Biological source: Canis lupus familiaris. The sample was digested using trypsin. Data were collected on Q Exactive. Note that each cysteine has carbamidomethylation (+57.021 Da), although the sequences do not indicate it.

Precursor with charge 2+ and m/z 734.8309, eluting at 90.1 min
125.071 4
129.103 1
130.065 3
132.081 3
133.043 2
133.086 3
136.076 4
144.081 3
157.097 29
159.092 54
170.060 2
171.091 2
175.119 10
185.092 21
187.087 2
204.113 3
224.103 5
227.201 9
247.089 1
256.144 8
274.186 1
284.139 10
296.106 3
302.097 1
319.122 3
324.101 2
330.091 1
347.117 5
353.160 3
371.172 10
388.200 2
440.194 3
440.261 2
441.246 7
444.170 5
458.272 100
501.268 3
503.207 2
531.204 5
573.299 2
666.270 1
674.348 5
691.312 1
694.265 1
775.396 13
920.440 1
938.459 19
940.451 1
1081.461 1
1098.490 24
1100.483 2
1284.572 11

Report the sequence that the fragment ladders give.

The precursor has m/z 734.8309 and charge 2+, which gives a neutral mass of 1467.647 Da.

Starting from water plus a proton (19.018), the y series reads from the C-terminus:
y1 175.119: +156.101 = R
y2 274.186: +99.067 = V
y4 458.272: +184.086 = possibly P + S (order not shown)
y5 573.299: +115.027 = D
y6 674.348: +101.049 = T
y7 775.396: +101.048 = T
y8 938.459: +163.063 = Y
y9 1098.490: +160.031 = C(+57.02)
y10 1284.572: +186.082 = W
What is left from the last y ion to MH+: 184.08 = possibly P + S (order not shown)

b ions read from the N-terminal end; the starting point is a proton (1.007):
b2 185.092: +184.085 = possibly P + S (order not shown)
b3 371.172: +186.080 = W
b4 531.204: +160.032 = C(+57.02)
b5 694.265: +163.061 = Y

Sequence with mass gaps: <184.085>WCYTTD<184.086>VR.

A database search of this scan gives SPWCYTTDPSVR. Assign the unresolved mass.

SP accounts for the 184.085 gap (calc. 184.085).
PS accounts for the 184.086 gap (calc. 184.085).
Its calculated mass is 1467.645 Da, and the precursor gives 1467.647.

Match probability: 99%
Assigned peaks: 133.04 imm C(cam), 136.08 imm Y, 157.10 a2, 159.09 imm W, 175.12 y1, 185.09 b2, 256.14 internal-PW-CO, 274.19 y2, 284.14 internal-PW, 296.11 internal-CY-CO, 319.12 internal-WC-CO, 324.10 internal-CY, 347.12 internal-WC, 353.16 b3-H2O, 371.17 b3, 388.20 y7^2, 440.26 y4-H2O, 441.25 y4-NH3, 444.17 internal-PWC, 458.27 y4, 503.21 a4, 531.20 b4, 573.30 y5, 666.27 a5, 674.35 y6, 691.31 y11^2, 694.27 b5, 775.40 y7, 920.44 y8-H2O, 938.46 y8, 1081.46 y9-NH3, 1098.49 y9, 1284.57 y10